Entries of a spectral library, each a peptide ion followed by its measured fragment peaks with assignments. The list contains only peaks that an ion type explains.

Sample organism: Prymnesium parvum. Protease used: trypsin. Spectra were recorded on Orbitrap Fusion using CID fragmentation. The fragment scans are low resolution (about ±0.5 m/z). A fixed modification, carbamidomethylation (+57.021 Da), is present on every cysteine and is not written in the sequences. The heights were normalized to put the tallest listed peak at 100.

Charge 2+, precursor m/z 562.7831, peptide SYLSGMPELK
761.41 | 100 y7; 874.49 | 89 y8; 251.08 | 61 b2;
223.12 | 55 a2; 486.34 | 49 y4; 674.39 | 41 y6;
364.20 | 35 b3; 553.77 | 32 precursor-H2O^2+; 451.22 | 24 b4;
639.31 | 24 b6; 437.78 | 22 y8^2+; 617.42 | 10 y5;
621.31 | 10 b6-H2O; 978.44 | 9 b9; 433.19 | 6 b4-H2O;
508.23 | 6 b5; 389.22 | 5 y3; 490.18 | 5 b5-H2O;
736.39 | 5 b7; 865.41 | 3 b8; 260.19 | 3 y2;
423.24 | 2 a4
Estimated confidence: near certain

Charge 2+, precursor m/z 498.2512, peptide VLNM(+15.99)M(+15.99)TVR
783.39 | 100 y6; 392.20 | 83 y6^2+; 489.26 | 79 precursor-H2O^2+;
185.22 | 31 a2; 213.15 | 27 b2; 448.74 | 25 y7^2+;
175.12 | 18 y1; 821.42 | 11 b7; 522.31 | 9 y4;
375.18 | 8 y3; 669.46 | 8 y5; 274.20 | 6 y2;
327.24 | 5 b3
Estimated confidence: near certain

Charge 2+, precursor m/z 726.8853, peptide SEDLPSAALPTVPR
569.37 | 100 y5; 1008.64 | 85 y10; 718.35 | 57 precursor-H2O^2+;
884.45 | 50 b9; 332.10 | 33 b3; 1009.55 | 31 y10 isotope;
682.41 | 30 y6; 753.41 | 29 y7; 445.12 | 26 b4;
570.33 | 20 y5 isotope; 1181.57 | 17 b12; 866.37 | 17 b9-H2O;
417.15 | 17 a4; 272.22 | 16 y2; 885.46 | 15 b9 isotope;
504.73 | 14 y10^2+; 700.35 | 14 b7; 771.34 | 10 b8;
754.51 | 10 y7 isotope; 911.45 | 9 y9; 736.41 | 8 y7-NH3;
1182.53 | 7 b12 isotope; 525.18 | 6 b5-NH3
Estimated confidence: near certain

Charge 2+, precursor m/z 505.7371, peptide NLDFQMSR
783.42 | 100 y6; 228.14 | 35 b2; 200.11 | 33 a2;
668.34 | 24 y5; 496.75 | 12 precursor-H2O^2+; 521.28 | 12 y4;
393.16 | 9 y3; 343.20 | 9 b3; 262.16 | 7 y2;
490.27 | 6 b4; 211.12 | 5 b2-NH3; 448.69 | 4 y7^2+;
618.28 | 4 b5; 749.34 | 3 b6; 765.35 | 2 y6-H2O;
175.18 | 2 y1; 326.16 | 2 b3-NH3; 601.25 | 1 b5-NH3;
836.44 | 1 b7
Estimated confidence: near certain

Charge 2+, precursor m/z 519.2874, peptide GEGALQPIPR
482.35 | 100 y4; 610.40 | 54 y5; 510.27 | 42 precursor-H2O^2+;
556.30 | 34 b6; 272.18 | 33 y2; 766.44 | 29 b8;
723.54 | 29 y6; 428.24 | 25 b5; 426.23 | 21 y8^2+;
539.22 | 13 b6-NH3; 410.24 | 13 b5-H2O; 315.18 | 12 b4;
851.56 | 10 y8; 538.26 | 8 b6-H2O; 244.11 | 7 b3;
400.16 | 6 a5; 287.16 | 5 a4; 187.13 | 4 b2;
175.15 | 4 y1; 385.16 | 3 y3
Estimated confidence: near certain